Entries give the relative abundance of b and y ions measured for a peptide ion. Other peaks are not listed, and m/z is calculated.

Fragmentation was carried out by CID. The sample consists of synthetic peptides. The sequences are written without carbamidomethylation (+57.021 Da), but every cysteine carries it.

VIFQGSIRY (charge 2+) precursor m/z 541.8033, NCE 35
BEGIN PEAKS
* 182.081	47 = y1
* 213.160	260 = b2
* 298.164	2 = y5^2+
* 338.182	113 = y2
* 360.228	92 = b3
* 362.193	14 = y6^2+
* 435.727	999 = y7^2+
* 451.266	341 = y3
* 488.287	124 = b4
* 492.269	36 = y8^2+
* 538.298	1 = y4
* 545.308	10 = b5
* 595.320	567 = y5
* 632.340	21 = b6
* 723.378	276 = y6
* 745.424	25 = b7
* 870.447	858 = y7
* 901.525	101 = b8
* 983.531	19 = y8
END PEAKS

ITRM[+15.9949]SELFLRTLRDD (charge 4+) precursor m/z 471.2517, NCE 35
BEGIN PEAKS
* 134.045	1 = y1
* 186.124	2 = b3^2+
* 203.090	1 = y3^2+
* 215.139	17 = b2
* 249.072	1 = y2
* 259.632	7 = y4^2+
* 259.641	7 = b4^2+
* 303.157	7 = b5^2+
* 310.156	3 = y5^2+
* 345.858	14 = y8^3+
* 367.679	58 = b6^2+
* 371.240	5 = b3
* 383.552	25 = y9^3+
* 388.206	7 = y6^2+
* 405.173	11 = y3
* 424.221	23 = b7^2+
* 426.566	7 = y10^3+
* 444.749	35 = y7^2+
* 455.577	117 = y11^3+
* 455.583	117 = b11^3+
* 493.278	1 = b12^3+
* 497.755	4 = b8^2+
* 504.589	3 = y12^3+
* 518.257	161 = y4
* 518.276	161 = b4
* 518.283	161 = y8^2+
* 554.297	2 = b9^2+
* 556.623	356 = y13^3+
* 574.825	247 = y9^2+
* 583.654	10 = b14^3+
* 590.305	999 = y14^3+
* 605.308	6 = b5
* 619.305	4 = y5
* 632.348	11 = b10^2+
* 639.346	45 = y10^2+
* 682.862	24 = y11^2+
* 682.871	24 = b11^2+
* 734.350	29 = b6
* 739.413	1 = b12^2+
* 756.380	3 = y12^2+
* 775.406	1 = y6
* 817.464	1 = b13^2+
* 834.430	1 = y13^2+
* 847.434	4 = b7
* 884.954	1 = y14^2+
* 994.503	1 = b8
* 1107.587	1 = b9
END PEAKS

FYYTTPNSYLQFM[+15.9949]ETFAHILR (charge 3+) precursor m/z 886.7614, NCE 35
BEGIN PEAKS
* 288.203	3 = y2
* 305.195	1 = y5^2+
* 311.139	49 = b2
* 378.729	1 = y6^2+
* 401.287	6 = y3
* 429.253	14 = y7^2+
* 474.202	40 = b3
* 493.775	6 = y8^2+
* 538.346	9 = y4
* 575.250	21 = b4
* 609.383	9 = y5
* 676.298	37 = b5
* 756.452	20 = y6
* 761.398	17 = y12^2+
* 773.350	16 = b6
* 857.499	10 = y7
* 943.467	15 = y15^2+
* 974.425	3 = b8
* 986.542	4 = y8
* 991.993	999 = y16^2+
* 1042.517	279 = y17^2+
* 1093.041	429 = y18^2+
* 1129.499	2 = b18^2+
* 1133.577	7 = y9
* 1137.489	3 = b9
* 1174.573	676 = y19^2+
* 1186.041	5 = b19^2+
* 1242.583	4 = b20^2+
* 1250.573	1 = b10
* 1256.104	17 = y20^2+
* 1280.646	4 = y10
* 1378.631	1 = b11
* 1408.704	2 = y11
* 1521.788	1 = y12
* 1525.700	1 = b12
* 1684.852	1 = y13
END PEAKS

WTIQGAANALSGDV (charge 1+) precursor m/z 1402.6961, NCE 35
BEGIN PEAKS
* 490.251	24 = y5
* 529.277	16 = b4
* 657.336	46 = b6
* 675.331	30 = y7
* 728.373	103 = b7
* 746.368	52 = y8
* 817.405	89 = y9
* 842.416	166 = b8
* 874.427	349 = y10
* 913.453	336 = b9
* 1002.485	311 = y11
* 1026.537	679 = b10
* 1113.569	349 = b11
* 1115.569	252 = y12
* 1170.590	165 = b12
* 1285.617	999 = b13
END PEAKS

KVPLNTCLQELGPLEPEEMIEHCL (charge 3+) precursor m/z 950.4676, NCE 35
BEGIN PEAKS
* 292.133	9 = y2
* 325.223	16 = b3
* 327.203	3 = b6^2+
* 336.163	2 = y5^2+
* 429.191	29 = y3
* 438.307	8 = b4
* 466.204	1 = y7^2+
* 527.789	5 = b9^2+
* 530.726	3 = y8^2+
* 552.350	14 = b5
* 558.234	32 = y4
* 579.252	131 = y9^2+
* 592.311	45 = b10^2+
* 643.773	4 = y10^2+
* 648.853	72 = b11^2+
* 653.398	17 = b6
* 671.318	51 = y5
* 677.363	100 = b12^2+
* 700.315	6 = y11^2+
* 725.890	27 = b13^2+
* 748.842	516 = y12^2+
* 777.352	303 = y13^2+
* 782.432	151 = b14^2+
* 802.359	55 = y6
* 813.429	13 = b7
* 833.894	106 = y14^2+
* 846.953	786 = b15^2+
* 895.479	21 = b16^2+
* 898.416	52 = y15^2+
* 926.513	48 = b8
* 931.401	48 = y7
* 1024.522	32 = b18^2+
* 1054.571	42 = b9
* 1060.444	18 = y8
* 1090.042	55 = b19^2+
* 1099.002	21 = y18^2+
* 1146.584	60 = b20^2+
* 1149.526	13 = y19^2+
* 1157.497	999 = y9
* 1183.614	76 = b10
* 1206.548	21 = y20^2+
* 1211.106	33 = b21^2+
* 1279.635	80 = b22^2+
* 1286.539	151 = y10
* 1296.698	209 = b11
* 1311.616	196 = y22^2+
* 1353.719	252 = b12
* 1359.650	6 = b23^2+
* 1361.150	12 = y23^2+
* 1399.623	12 = y11
* 1450.772	4 = b13
* 1496.676	119 = y12
* 1553.697	116 = y13
* 1563.856	15 = b14
* 1666.781	10 = y14
* 1692.899	42 = b15
* 1789.952	1 = b16
* 1795.824	2 = y15
* 1923.883	1 = y16
END PEAKS

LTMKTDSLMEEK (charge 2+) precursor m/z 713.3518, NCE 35
BEGIN PEAKS
* 215.139	21 = b2
* 276.155	96 = y2
* 346.180	18 = b3
* 389.194	11 = b7^2+
* 405.198	53 = y3
* 426.194	6 = y7^2+
* 474.274	74 = b4
* 536.238	93 = y4
* 540.766	171 = y9^2+
* 575.322	104 = b5
* 606.286	379 = y10^2+
* 640.299	36 = b11^2+
* 649.323	126 = y5
* 656.810	247 = y11^2+
* 690.349	361 = b6
* 736.355	290 = y6
* 777.381	35 = b7
* 851.382	241 = y7
* 890.465	112 = b8
* 952.429	999 = y8
* 1021.506	82 = b9
* 1080.524	252 = y9
* 1150.548	193 = b10
* 1211.565	151 = y10
* 1279.591	139 = b11
* 1312.612	9 = y11
END PEAKS

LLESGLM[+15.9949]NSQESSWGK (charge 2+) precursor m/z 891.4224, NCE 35
BEGIN PEAKS
* 356.218	81 = b3
* 390.214	258 = y3
* 443.250	65 = b4
* 477.246	331 = y4
* 500.271	68 = b5
* 564.278	526 = y5
* 585.248	130 = y10^2+
* 613.356	146 = b6
* 641.790	33 = y11^2+
* 670.301	48 = y12^2+
* 693.320	402 = y6
* 713.817	553 = y13^2+
* 760.391	398 = b7
* 778.338	999 = y14^2+
* 821.379	241 = y7
* 834.880	223 = y15^2+
* 874.434	287 = b8
* 908.411	392 = y8
* 961.466	83 = b9
* 1022.454	745 = y9
* 1089.525	158 = b10
* 1169.489	700 = y10
* 1218.567	274 = b11
* 1282.573	182 = y11
* 1305.599	135 = b12
* 1339.595	433 = y12
* 1392.631	127 = b13
* 1426.627	525 = y13
* 1555.669	110 = y14
* 1578.710	217 = b14
* 1635.732	48 = b15
END PEAKS

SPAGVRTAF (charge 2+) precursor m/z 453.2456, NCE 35
BEGIN PEAKS
* 166.086	303 = y1
* 185.092	357 = b2
* 237.123	72 = y2
* 247.640	2 = y4^2+
* 256.129	390 = b3
* 297.174	18 = y5^2+
* 313.151	152 = b4
* 325.685	26 = y6^2+
* 335.188	46 = b7^2+
* 338.171	87 = y3
* 361.203	252 = y7^2+
* 370.706	730 = b8^2+
* 409.730	999 = y8^2+
* 412.219	211 = b5
* 494.272	394 = y4
* 568.320	107 = b6
* 593.341	286 = y5
* 650.362	878 = y6
* 669.368	81 = b7
* 721.399	775 = y7
* 740.405	456 = b8
* 818.452	18 = y8
END PEAKS

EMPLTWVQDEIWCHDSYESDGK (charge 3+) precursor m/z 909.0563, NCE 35
BEGIN PEAKS
* 261.090	11 = b2
* 268.122	5 = y5^2+
* 319.161	7 = y3
* 349.653	2 = y6^2+
* 358.143	9 = b3
* 393.169	5 = y7^2+
* 406.193	7 = y4
* 471.227	27 = b4
* 535.236	28 = y5
* 572.275	22 = b5
* 599.227	40 = y10^2+
* 692.267	149 = y11^2+
* 698.299	20 = y6
* 748.809	48 = y12^2+
* 758.354	23 = b6
* 785.331	34 = y7
* 813.330	84 = y13^2+
* 857.423	23 = b7
* 870.844	73 = y14^2+
* 900.358	254 = y8
* 934.873	274 = y15^2+
* 984.407	936 = y16^2+
* 985.481	381 = b8
* 1014.435	16 = b16^2+
* 1037.417	22 = y9
* 1077.447	999 = y17^2+
* 1095.967	10 = b17^2+
* 1100.508	31 = b9
* 1127.971	682 = y18^2+
* 1160.488	16 = b18^2+
* 1184.513	98 = y19^2+
* 1197.448	16 = y10
* 1229.551	19 = b10
* 1233.039	980 = y20^2+
* 1261.517	23 = b20^2+
* 1290.028	14 = b21^2+
* 1298.560	11 = y21^2+
* 1342.635	12 = b11
* 1383.527	8 = y11
* 1496.611	3 = y12
* 1528.714	3 = b12
* 1688.745	1 = b13
* 1868.739	1 = y15
* 1967.808	1 = y16
END PEAKS

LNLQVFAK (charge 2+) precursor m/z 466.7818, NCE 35
BEGIN PEAKS
* 147.113	51 = y1
* 218.150	134 = y2
* 228.134	519 = b2
* 341.218	166 = b3
* 353.218	61 = y6^2+
* 365.218	235 = y3
* 410.240	56 = y7^2+
* 469.277	1 = b4
* 568.345	62 = b5
* 592.345	371 = y5
* 705.429	999 = y6
* 715.414	48 = b6
* 786.451	63 = b7
* 819.472	152 = y7
END PEAKS

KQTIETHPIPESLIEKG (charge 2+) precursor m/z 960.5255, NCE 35
BEGIN PEAKS
* 333.177	60 = y3
* 358.208	52 = b3
* 446.261	59 = y4
* 468.251	24 = b8^2+
* 471.293	43 = b4
* 493.282	19 = y9^2+
* 559.345	64 = y5
* 573.319	33 = b10^2+
* 600.335	110 = b5
* 610.338	34 = y11^2+
* 637.841	114 = b11^2+
* 646.377	119 = y6
* 681.357	76 = b12^2+
* 701.383	115 = b6
* 725.383	45 = y13^2+
* 737.899	217 = b13^2+
* 775.420	52 = y7
* 794.441	209 = b14^2+
* 832.449	360 = y15^2+
* 838.442	701 = b7
* 858.962	754 = b15^2+
* 872.472	806 = y8
* 896.478	591 = y16^2+
* 923.009	999 = b16^2+
* 935.495	63 = b8
* 985.556	50 = y9
* 1048.579	929 = b9
* 1082.609	811 = y10
* 1145.631	34 = b10
* 1219.668	234 = y11
* 1274.674	172 = b11
* 1320.716	261 = y12
* 1361.706	45 = b12
* 1449.758	111 = y13
* 1474.790	137 = b13
* 1562.842	48 = y14
* 1587.874	296 = b14
* 1663.890	132 = y15
* 1716.917	158 = b15
* 1791.949	29 = y16
END PEAKS

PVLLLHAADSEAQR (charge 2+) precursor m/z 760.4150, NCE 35
BEGIN PEAKS
* 303.178	16 = y2
* 310.213	234 = b3
* 374.215	76 = y3
* 408.261	5 = b8^2+
* 423.297	254 = b4
* 424.199	61 = y8^2+
* 492.728	77 = y9^2+
* 503.257	30 = y4
* 509.290	38 = b10^2+
* 536.381	176 = b5
* 549.270	49 = y10^2+
* 590.289	504 = y5
* 605.812	108 = y11^2+
* 609.330	5 = b12^2+
* 662.354	191 = y12^2+
* 673.359	315 = b13^2+
* 673.440	315 = b6
* 705.316	145 = y6
* 711.889	34 = y13^2+
* 744.477	270 = b7
* 776.353	350 = y7
* 815.514	114 = b8
* 847.390	558 = y8
* 930.541	327 = b9
* 984.449	999 = y9
* 1017.573	25 = b10
* 1097.533	331 = y10
* 1146.615	47 = b11
* 1210.617	94 = y11
* 1217.652	32 = b12
* 1323.702	21 = y12
* 1345.711	34 = b13
* 1422.770	1 = y13
END PEAKS

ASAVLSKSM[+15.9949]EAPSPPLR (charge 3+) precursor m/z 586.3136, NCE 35
BEGIN PEAKS
* 175.119	2 = y1
* 193.132	1 = y3^2+
* 230.114	22 = b3
* 241.658	37 = y4^2+
* 285.174	3 = y5^2+
* 288.203	1 = y2
* 329.182	113 = b4
* 329.200	113 = b7^2+
* 333.700	431 = y6^2+
* 369.219	31 = y7^2+
* 385.256	25 = y3
* 433.740	17 = y8^2+
* 442.266	113 = b5
* 446.234	21 = b9^2+
* 482.309	142 = y4
* 507.258	19 = y9^2+
* 510.755	143 = b10^2+
* 529.298	128 = b6
* 546.274	664 = b11^2+
* 569.341	92 = y5
* 594.800	7 = b12^2+
* 614.821	85 = y11^2+
* 638.316	81 = b13^2+
* 657.393	18 = b7
* 658.337	288 = y12^2+
* 666.393	999 = y6
* 686.842	14 = b14^2+
* 714.879	445 = y13^2+
* 735.369	8 = b15^2+
* 737.430	24 = y7
* 744.425	18 = b8
* 764.414	147 = y14^2+
* 791.911	23 = b16^2+
* 799.932	98 = y15^2+
* 843.448	8 = y16^2+
* 866.473	13 = y8
* 891.460	11 = b9
* 1013.508	2 = y9
* 1020.503	25 = b10
* 1091.540	149 = b11
* 1275.625	1 = b13
* 1315.667	1 = y12
END PEAKS